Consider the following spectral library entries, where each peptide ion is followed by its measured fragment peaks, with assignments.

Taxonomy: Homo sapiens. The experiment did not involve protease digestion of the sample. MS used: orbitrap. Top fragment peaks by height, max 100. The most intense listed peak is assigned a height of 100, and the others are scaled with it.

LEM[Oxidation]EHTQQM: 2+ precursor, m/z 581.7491
-----
- pk 1049.381 3
- pk 1033.379 3
- pk 1031.384 4 = y8-H2O
- pk 1014.417 4
- pk 1013.425 3 = b8
- pk 997.352 2
- pk 996.434 3
- pk 968.401 4
- pk 921.374 3
- pk 920.355 10 = y7
- pk 903.340 11 = y7-NH3
- pk 902.405 21
- pk 886.385 4
- pk 885.368 26 = b7
- pk 882.348 2
- pk 867.358 8 = b7-H2O
- pk 856.362 8 = y7-CH4SO
- pk 839.338 4
- pk 822.349 3
- pk 821.381 5 = b7-CH4SO
- pk 773.332 6 = y6
- pk 772.296 7
- pk 771.307 7
- pk 757.315 13 = b6
- pk 754.283 6
- pk 739.300 5 = b6-H2O
- pk 721.274 2
- pk 707.313 4
- pk 693.317 3 = b6-CH4SO
- pk 690.285 2
- pk 674.305 6
- pk 673.302 3
- pk 660.280 5
- pk 656.272 7 = b5
- pk 644.276 8 = y5
- pk 643.251 7
- pk 628.269 6
- pk 627.258 2 = y5-NH3
- pk 592.271 4 = b5-CH4SO
- pk 572.790 3
- pk 550.310 4
- pk 515.763 4
- pk 515.192 3 = int. M[Oxidation]EHT
- pk 507.233 3 = y4
- pk 506.754 2
- pk 499.212 3
- pk 498.224 2 = b8-H2O^2
- pk 495.224 3
- pk 490.194 3 = y4-NH3
- pk 482.909 2
- pk 475.222 3
- pk 429.193 3
- pk 414.144 4 = int. M[Oxidation]EH
- pk 388.168 2 = y3-H2O
- pk 386.160 2
- pk 367.175 2 = int. HTQ
- pk 358.175 2 = int. TQQ
- pk 350.147 2
- pk 337.658 3
- pk 278.118 12 = y2
- pk 277.087 3 = int. EM[Oxidation]
- pk 267.109 3 = int. EH
- pk 261.090 22 = y2-NH3
- pk 260.107 25 = y2-H2O
- pk 259.076 2 = int. EM[Oxidation]-H2O
- pk 243.135 42 = b2
- pk 243.080 2
- pk 240.098 2
- pk 239.115 2 = int. HT
- pk 230.115 8 = int. TQ
- pk 216.750 11
- pk 215.139 58 = a2
- pk 213.088 3
- pk 204.050 2
- pk 197.129 2
- pk 195.076 3
- pk 173.094 2
- pk 167.082 5
- pk 150.059 27 = y1
- pk 136.076 2
- pk 133.033 5
- pk 129.103 28
- pk 129.067 3
- pk 120.081 2
- pk 110.072 12 = Imm-H
- pk 107.229 1
- pk 106.409 2
- pk 104.054 19 = Imm-M
- pk 102.056 12 = Imm-E
- pk 101.664 1
- pk 101.072 27 = Imm-Q
- pk 87.958 2
- pk 86.097 100 = Imm-L/I
- pk 84.082 21
- pk 84.045 22 = Imm-E-H2O
- pk 84.010 5
-----
ID confidence: probable, 90%
Runners-up: LEMEH[Oxidation]TQQM | outside chance, 5%

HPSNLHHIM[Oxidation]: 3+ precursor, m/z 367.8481
-----
- pk 1099.550 6
- pk 900.471 6 = y8-CH4SO
- pk 867.422 1 = y7
- pk 823.407 10 = b7
- pk 803.413 1 = y7-CH4SO
- pk 735.366 12
- pk 702.376 1
- pk 686.342 13 = b6
- pk 669.316 1 = b6-NH3
- pk 668.324 4 = b6-H2O
- pk 658.342 2 = a6
- pk 612.344 1
- pk 584.383 16
- pk 553.256 3 = y4
- pk 549.276 4 = b5
- pk 549.242 6
- pk 521.281 1 = a5
- pk 518.295 1
- pk 515.190 1
- pk 499.204 1
- pk 494.276 1
- pk 489.260 2 = y4-CH4SO
- pk 487.339 3
- pk 486.762 2
- pk 486.267 1
- pk 482.733 1 = y8^2
- pk 477.756 1
- pk 452.228 2 = int. SNLH
- pk 436.195 3 = b4
- pk 430.239 1
- pk 418.184 2 = b4-H2O
- pk 416.197 5 = y3
- pk 398.203 4
- pk 394.704 2
- pk 388.212 1 = int. LHH
- pk 361.868 5
- pk 361.534 4
- pk 356.193 1
- pk 352.201 2 = y3-CH4SO
- pk 350.134 1
- pk 346.517 5 = parent-CH4SO^3
- pk 343.673 1 = b6^2
- pk 329.676 1
- pk 304.142 1 = b3-H2O
- pk 299.135 1 = int. PSN
- pk 293.200 2
- pk 279.138 2 = y2
- pk 274.129 1
- pk 251.151 4 = int. LH
- pk 241.083 2
- pk 240.135 1
- pk 235.115 11 = b2
- pk 231.097 2
- pk 227.092 7
- pk 223.156 2 = int. LH-CO
- pk 216.971 6
- pk 215.139 2 = y2-CH4SO
- pk 213.125 1
- pk 213.087 2
- pk 207.114 29
- pk 203.104 9
- pk 189.088 3
- pk 185.093 3 = int. PS
- pk 166.054 15 = y1
- pk 157.097 4 = int. PS-CO
- pk 149.026 1
- pk 146.061 1
- pk 141.092 1
- pk 141.066 1
- pk 138.067 2
- pk 132.102 5
- pk 131.017 1
- pk 130.051 1
- pk 129.103 14
- pk 122.081 11
- pk 120.081 2
- pk 118.087 1
- pk 110.072 100 = Imm-H
- pk 104.072 4
- pk 101.061 2
- pk 99.082 1
- pk 93.045 1
- pk 89.061 1
- pk 87.056 2 = Imm-N
- pk 86.097 41 = Imm-L/I
- pk 84.082 37
- pk 84.045 5
- pk 83.062 1
-----
ID confidence: secure, 99%